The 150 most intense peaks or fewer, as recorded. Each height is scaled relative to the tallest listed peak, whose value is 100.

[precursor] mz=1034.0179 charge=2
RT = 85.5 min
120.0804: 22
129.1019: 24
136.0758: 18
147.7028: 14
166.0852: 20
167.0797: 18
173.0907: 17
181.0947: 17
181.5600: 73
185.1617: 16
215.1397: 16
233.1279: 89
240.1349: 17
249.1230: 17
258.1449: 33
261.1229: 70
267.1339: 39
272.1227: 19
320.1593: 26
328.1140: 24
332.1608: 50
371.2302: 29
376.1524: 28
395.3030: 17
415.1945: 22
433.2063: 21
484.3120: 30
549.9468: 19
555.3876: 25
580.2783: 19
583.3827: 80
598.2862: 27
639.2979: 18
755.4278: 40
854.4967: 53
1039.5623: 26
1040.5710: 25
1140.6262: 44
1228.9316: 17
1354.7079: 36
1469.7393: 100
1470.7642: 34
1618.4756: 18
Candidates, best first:
  KEILVGDVGQTVDDPYATF, 0.99
Modified residues: none; Formula: C93H143N21O32; Error: +0.2 ppm; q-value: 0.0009; Protein: Cofilin-1 (CFL1, P23528); Species: Homo sapiens; Specificity: one end was not made by the enzyme; Order not fixed by the main ion series: K1-E2, G6-D7, G9-Q10, V12-D13, P15-A17
Labelled peaks: 1469.7393: b14 | 233.1279: int PY-CO | 583.3827: b5 | 261.1229: int PY | 854.4967: b8 | 332.1608: int PYA | 1140.6262: b11 | 755.4278: b7 | 267.1339: y2 | 1354.7079: b13 | 258.1449: b2 | 484.3120: b4 | 371.2302: b3 | 376.1524: int DPY | 598.2862: y5 | 320.1593: y3-H2O | 1039.5623: b10 | 555.3876: a5 | 1040.5710: b10 M+1 | 328.1140: int DDP | 120.0804: imm F | 433.2063: int PYAT | 166.0852: y1 | 272.1227: int VGD | 580.2783: y5-H2O | 136.0758: imm Y | 240.1349: b2-H2O | 249.1230: y2-H2O | 173.0907: int AT

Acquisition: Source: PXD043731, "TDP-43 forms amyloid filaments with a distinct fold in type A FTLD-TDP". Sample organism: Homo sapiens. Digestion enzyme: chymotrypsin. Acquisition details: instrument Orbitrap Eclipse, fragmentation HCD.